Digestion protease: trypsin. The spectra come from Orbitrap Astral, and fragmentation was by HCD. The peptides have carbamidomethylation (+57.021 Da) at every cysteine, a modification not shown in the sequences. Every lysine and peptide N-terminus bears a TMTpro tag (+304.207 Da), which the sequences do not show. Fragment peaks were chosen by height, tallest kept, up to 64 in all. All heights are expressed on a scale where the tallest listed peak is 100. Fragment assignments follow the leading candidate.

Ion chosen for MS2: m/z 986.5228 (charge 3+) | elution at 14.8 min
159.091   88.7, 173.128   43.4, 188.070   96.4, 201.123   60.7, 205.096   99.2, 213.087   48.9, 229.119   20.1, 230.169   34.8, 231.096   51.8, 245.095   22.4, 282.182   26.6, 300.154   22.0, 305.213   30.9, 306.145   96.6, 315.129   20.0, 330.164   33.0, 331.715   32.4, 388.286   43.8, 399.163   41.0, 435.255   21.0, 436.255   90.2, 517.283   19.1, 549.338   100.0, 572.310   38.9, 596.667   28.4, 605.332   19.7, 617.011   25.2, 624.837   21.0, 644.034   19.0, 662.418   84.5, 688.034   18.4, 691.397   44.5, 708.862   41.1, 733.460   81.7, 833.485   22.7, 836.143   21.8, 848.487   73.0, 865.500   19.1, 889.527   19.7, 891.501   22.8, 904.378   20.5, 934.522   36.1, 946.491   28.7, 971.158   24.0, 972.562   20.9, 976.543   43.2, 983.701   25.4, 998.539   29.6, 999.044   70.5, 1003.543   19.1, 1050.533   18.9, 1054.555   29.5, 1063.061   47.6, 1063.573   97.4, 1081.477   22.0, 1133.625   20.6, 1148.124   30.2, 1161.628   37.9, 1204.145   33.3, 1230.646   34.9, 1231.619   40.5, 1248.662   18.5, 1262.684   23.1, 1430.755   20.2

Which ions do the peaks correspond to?
- y(1), 205.096
- y(2), 306.145
- b(1), 436.255
- b(2), 549.338
- b(3), 662.418
- b(4), 733.460
- b(5), 848.487
- b(6), 976.543
- b(8), 1161.628
- b(9), 1248.662
- b(12)^2+, 998.539
- b(13)^2+, 1063.061
- b(9)-18, 1230.646
- b(9)-17, 1231.619
- b(13)-17^2+, 1054.555
- b(16)-17^2+, 1204.145
- a(8), 1133.625
- internal VT-28, 173.128
- internal VT, 201.123
- internal ET-18, 213.087
- internal EV, 229.119
- internal ET, 231.096
- internal LAD, 300.154
- internal ADQ, 315.129
- internal TVE, 330.164
- internal KEE, 691.397
- Imm-W, 159.091
- whole tag, 305.213

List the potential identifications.
* MLLADQGQSWKEEVVTVETW	near certain, 99%